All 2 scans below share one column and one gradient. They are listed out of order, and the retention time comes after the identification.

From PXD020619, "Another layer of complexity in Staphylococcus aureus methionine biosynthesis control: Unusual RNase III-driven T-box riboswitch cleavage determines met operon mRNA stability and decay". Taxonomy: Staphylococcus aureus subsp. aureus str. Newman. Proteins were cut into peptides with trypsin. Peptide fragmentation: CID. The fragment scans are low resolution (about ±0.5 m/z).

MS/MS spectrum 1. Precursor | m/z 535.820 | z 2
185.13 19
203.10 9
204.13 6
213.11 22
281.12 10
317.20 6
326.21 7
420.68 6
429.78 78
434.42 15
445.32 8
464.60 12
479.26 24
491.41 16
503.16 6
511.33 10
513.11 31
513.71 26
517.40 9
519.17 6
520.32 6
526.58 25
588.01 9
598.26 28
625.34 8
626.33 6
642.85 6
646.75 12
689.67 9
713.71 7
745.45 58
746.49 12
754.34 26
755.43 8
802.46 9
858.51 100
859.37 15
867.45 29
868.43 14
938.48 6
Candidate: IVLFSH[Carbamidomethyl]LGK
Confidence in the match: high
Peaks accounted for:
185.13 19 a2
203.10 9 ?
204.13 6 y2
213.11 22 b2
281.12 10 ?
317.20 6 y3
326.21 7 b3
420.68 6 y7-H2O 2+
429.78 78 y7 2+
434.42 15 b7 2+
445.32 8 a4
464.60 12 ?
479.26 24 y8 2+
491.41 16 ?
503.16 6 ?
511.33 10 y4
513.11 31 ?
513.71 26 ?
517.40 9 ?
519.17 6 ?
520.32 6 ?
526.58 25 parent-H2O 2+
588.01 9 ?
598.26 28 y5
625.34 8 ?
626.33 6 ?
642.85 6 ?
646.75 12 ?
689.67 9 ?
713.71 7 ?
745.45 58 y6
746.49 12 y6 isotope
754.34 26 b6
755.43 8 b6 isotope
802.46 9 ?
858.51 100 y7
859.37 15 y7 isotope
867.45 29 b7
868.43 14 b7 isotope
938.48 6 ?
Retention time: 60.1 min

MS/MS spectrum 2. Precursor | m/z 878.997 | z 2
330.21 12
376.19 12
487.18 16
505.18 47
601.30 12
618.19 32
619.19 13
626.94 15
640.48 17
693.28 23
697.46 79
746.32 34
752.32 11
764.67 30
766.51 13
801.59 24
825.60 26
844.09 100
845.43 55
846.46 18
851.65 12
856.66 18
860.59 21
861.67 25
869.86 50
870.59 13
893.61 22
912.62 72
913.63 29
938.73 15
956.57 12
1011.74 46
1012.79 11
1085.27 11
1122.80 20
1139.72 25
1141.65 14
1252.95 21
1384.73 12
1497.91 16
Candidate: [Delta:H(2)C(2)]-EGYELQVSKPQVIIK
Confidence in the match: high
Peaks accounted for:
330.21 12 ?
376.19 12 b3
487.18 16 b4-H2O
505.18 47 b4
601.30 12 b5-NH3
618.19 32 b5
619.19 13 b5 isotope
626.94 15 y11 2+
640.48 17 ?
693.28 23 ?
697.46 79 y6
746.32 34 b6
752.32 11 ?
764.67 30 ?
766.51 13 ?
801.59 24 y14 2+
825.60 26 y7
844.09 100 ?
845.43 55 b7
846.46 18 b7 isotope
851.65 12 ?
856.66 18 ?
860.59 21 ?
861.67 25 ?
869.86 50 parent-H2O 2+
870.59 13 ?
893.61 22 ?
912.62 72 y8
913.63 29 y8 isotope
938.73 15 ?
956.57 12 ?
1011.74 46 y9
1012.79 11 y9 isotope
1085.27 11 ?
1122.80 20 y10-NH3
1139.72 25 y10
1141.65 14 ?
1252.95 21 y11
1384.73 12 b12
1497.91 16 b13
Retention time: 82.1 min